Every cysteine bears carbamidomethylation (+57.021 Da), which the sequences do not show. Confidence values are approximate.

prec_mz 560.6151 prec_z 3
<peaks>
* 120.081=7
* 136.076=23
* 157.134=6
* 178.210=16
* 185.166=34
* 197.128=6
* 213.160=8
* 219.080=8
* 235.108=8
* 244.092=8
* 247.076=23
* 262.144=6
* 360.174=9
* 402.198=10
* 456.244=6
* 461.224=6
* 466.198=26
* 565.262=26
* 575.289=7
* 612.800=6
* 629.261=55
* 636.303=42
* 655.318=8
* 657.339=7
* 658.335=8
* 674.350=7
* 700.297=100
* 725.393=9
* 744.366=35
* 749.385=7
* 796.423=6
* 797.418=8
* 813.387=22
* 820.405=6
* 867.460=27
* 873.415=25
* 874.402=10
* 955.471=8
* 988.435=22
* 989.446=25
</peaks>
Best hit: VINEPTAAALAYGM(ox)DK
Chance of being right: 0.99
PTMs: oxidation on M14
Molecular formula: C73H118N18O25S
Intensity explained: 64%
Bond coverage: 9 of 15
Neutral mass: 1678.823 Da
Order taken from the database: V1-I2, N3-E4, P5-A7, G13-M14, D15-K16
Peaks accounted for: 700.297 [y_6] | 629.261 [y_5] | 636.303 [y_6-CH4SO] | 185.166 [a_2] | 867.460 [b_9] | 466.198 [y_4] | 565.262 [y_5-CH4SO] | 136.076 [imm Y] | 813.387 [y_7] | 402.198 [y_4-CH4SO] | 725.393 [b_7] | 235.108 [internal-AY] | 244.092 [internal-NE] | 213.160 [b_2] | 955.471 [y_9] | 749.385 [y_7-CH4SO] | 796.423 [b_8] | 456.244 [b_4] | 612.800 [y_12^2] | 262.144 [y_2]

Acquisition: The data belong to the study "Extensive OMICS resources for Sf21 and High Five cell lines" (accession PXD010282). Species in the dataset: Spodoptera frugiperda and Trichoplusia ni. Sample details: strain: High Five; material: cells; extract: tryptic peptides, high pH reversed-phase prefractionated; method: MaxQuant Andromeda peak list, HCD FTMS. Digestion enzyme: trypsin. Multiply charged fragments may be listed at their singly charged m/z, since the data were charge-deconvoluted.